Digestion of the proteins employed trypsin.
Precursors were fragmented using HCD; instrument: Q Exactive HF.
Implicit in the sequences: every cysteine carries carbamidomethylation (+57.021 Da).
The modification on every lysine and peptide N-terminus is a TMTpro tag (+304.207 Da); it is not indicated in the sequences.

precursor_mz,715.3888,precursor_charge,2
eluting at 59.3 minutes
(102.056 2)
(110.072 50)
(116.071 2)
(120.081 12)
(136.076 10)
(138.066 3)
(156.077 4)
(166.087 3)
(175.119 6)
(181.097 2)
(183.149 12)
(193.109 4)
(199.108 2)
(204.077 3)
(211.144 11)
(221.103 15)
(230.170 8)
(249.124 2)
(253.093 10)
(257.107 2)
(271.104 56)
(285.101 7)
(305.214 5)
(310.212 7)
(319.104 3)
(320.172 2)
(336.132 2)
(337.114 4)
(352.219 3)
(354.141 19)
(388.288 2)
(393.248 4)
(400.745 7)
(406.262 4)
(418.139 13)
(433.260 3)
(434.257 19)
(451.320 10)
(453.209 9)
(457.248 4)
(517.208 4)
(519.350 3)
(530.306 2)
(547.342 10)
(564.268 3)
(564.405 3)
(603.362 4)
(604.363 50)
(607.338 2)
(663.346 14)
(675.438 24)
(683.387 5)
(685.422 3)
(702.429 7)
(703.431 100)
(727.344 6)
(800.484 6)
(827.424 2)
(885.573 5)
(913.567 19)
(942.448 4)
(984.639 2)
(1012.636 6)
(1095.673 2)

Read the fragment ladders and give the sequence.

The uncharged mass of the precursor at m/z 715.3888 (2+) is 1428.763 Da.

From the C-terminus, the y series, with water plus one proton (19.018) as its origin:
y2 271.104: +252.086 = possibly D + H (order not shown)
y3 418.139: +147.035 = M(+15.99)
y4 517.208: +99.069 = V
y6 727.344: +210.136 = possibly L/I + P (order not shown)
Step from the last y ion to MH+: 702.43 = a gap of unknown composition

Starting from a proton (1.007), the b series reads from the N-terminus:
b1 434.257: +433.250 = E with the terminal +304.21
b2 547.342: +113.085 = L/I
b3 604.363: +57.021 = G
b4 703.431: +99.068 = V
b5 800.484: +97.053 = P
b6 913.567: +113.083 = L/I
b7 1012.636: +99.069 = V
Remaining mass between the last b ion and MH+ - H2O: 399.12 = a gap of unknown composition

Result: ELGVPLVM[Oxidation](252.086 Da), incomplete where a mass is shown. I and L are not distinguished.

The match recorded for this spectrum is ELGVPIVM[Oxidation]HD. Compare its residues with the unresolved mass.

252.086 Da is HD, whose residues add up to 252.086.
Whole peptide: calculated 1428.761 Da, measured 1428.763.

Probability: 0.99
Peak assignments: 102.056: immonium E; 110.072: immonium H; 183.149: internal PI-CO; 211.144: internal PI; 253.093: y2-H2O; 257.107: internal M[Oxidation]H-CO; 271.104: y2; 285.101: internal M[Oxidation]H; 305.214: cleaved tag; 310.212: internal VPI; 354.141: y3-CH4SO; 406.262: a1; 418.139: y3; 434.257: b1; 453.209: y4-CH4SO; 457.248: internal PIVM[Oxidation]; 517.208: y4; 519.350: a2; 547.342: b2; 604.363: b3; 663.346: y6-CH4SO; 675.438: a4; 683.387: precursor-CH4SO++; 685.422: b4-H2O; 703.431: b4; 727.344: y6; 800.484: b5; 885.573: a6; 913.567: b6; 984.639: a7; 1012.636: b7; 1095.673: b8-CH4SO